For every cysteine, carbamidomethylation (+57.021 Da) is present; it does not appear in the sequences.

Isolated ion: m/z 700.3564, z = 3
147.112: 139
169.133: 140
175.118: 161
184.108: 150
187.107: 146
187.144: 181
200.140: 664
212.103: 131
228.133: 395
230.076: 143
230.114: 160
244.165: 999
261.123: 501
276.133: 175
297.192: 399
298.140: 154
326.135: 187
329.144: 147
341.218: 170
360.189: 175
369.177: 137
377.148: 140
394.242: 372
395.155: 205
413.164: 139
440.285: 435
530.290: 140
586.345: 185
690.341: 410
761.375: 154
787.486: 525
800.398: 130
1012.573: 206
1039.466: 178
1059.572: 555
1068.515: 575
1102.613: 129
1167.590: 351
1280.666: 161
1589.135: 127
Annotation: 147.112 is y_1 +K, 244.165 is y_2 +P, 440.285 is y_4 +PV, 787.486 is y_7 +PHL, 394.242 is y_7²⁺, 1102.613 is y_10 +DSL, 326.135 is b_3-H2O, 413.164 is b_4-H2O
Interpretation: [Acetyl]-AETSFQYQDSLPHLPVPK, probability 0.90
Modified residues: acetylation on the N-terminus | Calculated monoisotopic mass: 2098.0371 Da | Precursor mass error: +4.9 ppm | Cleavages seen: 5 of 17 | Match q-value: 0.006 | Source protein: Choline/carnitine acyltransferase domain-containing protein (TRIADDRAFT_21352, B3RPE6) | Precursor neutral mass: 2098.047 Da | Order not shown by the fragments: A1-Q8, D9-L11, P12-L14, P15-V16

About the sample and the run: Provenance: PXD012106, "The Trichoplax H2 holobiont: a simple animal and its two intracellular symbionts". Sample from Trichoplax sp. H2. Experimental condition: material: whole animals. Digestion was done with trypsin. Instrument used: Q Exactive. Fragmentation used: HCD.